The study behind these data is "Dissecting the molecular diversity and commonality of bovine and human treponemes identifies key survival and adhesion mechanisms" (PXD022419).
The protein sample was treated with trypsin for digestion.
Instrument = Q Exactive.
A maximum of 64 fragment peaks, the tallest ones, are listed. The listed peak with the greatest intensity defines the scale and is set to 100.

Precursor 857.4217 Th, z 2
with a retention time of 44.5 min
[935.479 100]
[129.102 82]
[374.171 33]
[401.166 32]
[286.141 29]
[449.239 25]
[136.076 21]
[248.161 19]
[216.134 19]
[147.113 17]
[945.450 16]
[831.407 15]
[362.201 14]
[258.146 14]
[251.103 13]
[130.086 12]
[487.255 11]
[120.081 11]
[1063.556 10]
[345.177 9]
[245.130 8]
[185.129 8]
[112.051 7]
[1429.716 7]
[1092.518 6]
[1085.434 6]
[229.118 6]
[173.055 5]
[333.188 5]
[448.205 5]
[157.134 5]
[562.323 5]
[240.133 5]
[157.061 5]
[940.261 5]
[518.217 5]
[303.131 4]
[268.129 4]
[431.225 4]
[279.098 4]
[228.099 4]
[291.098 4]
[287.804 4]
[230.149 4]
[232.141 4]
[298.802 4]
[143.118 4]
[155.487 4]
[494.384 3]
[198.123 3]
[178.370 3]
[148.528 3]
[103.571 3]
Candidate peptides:
  DGIDYSKPFEISNTK 99%
Mods: none
Monoisotopic mass: 1712.8257 Da
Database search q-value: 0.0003
From protein: Family 1 extracellular solute-binding protein (TPE_2451, S5ZWW4)
Location: 164-178
Order taken from the database: D1-G2, Y5-K7, P8-E10
Fragment matches: 120.081 -> imm(F), 129.102 -> y(1)-H2O+, 130.086 -> y(1)-NH3+, 136.076 -> imm(Y), 147.113 -> y(1)+, 173.055 -> b(2)+, 198.123 -> internal SK-H2O, 216.134 -> internal SK, 229.118 -> internal ID, 230.149 -> y(2)-H2O+, 245.130 -> internal PF, 248.161 -> y(2)+, 251.103 -> internal YS, 258.146 -> a(3)+, 268.129 -> b(3)-H2O+, 279.098 -> internal DY, 286.141 -> b(3)+, 303.131 -> internal SNT, 345.177 -> y(3)-NH3+, 362.201 -> y(3)+, 374.171 -> internal PFE, 401.166 -> b(4)+, 431.225 -> y(4)-H2O+, 449.239 -> y(4)+, 487.255 -> internal PFEI, 562.323 -> y(5)+, 935.479 -> y(8)+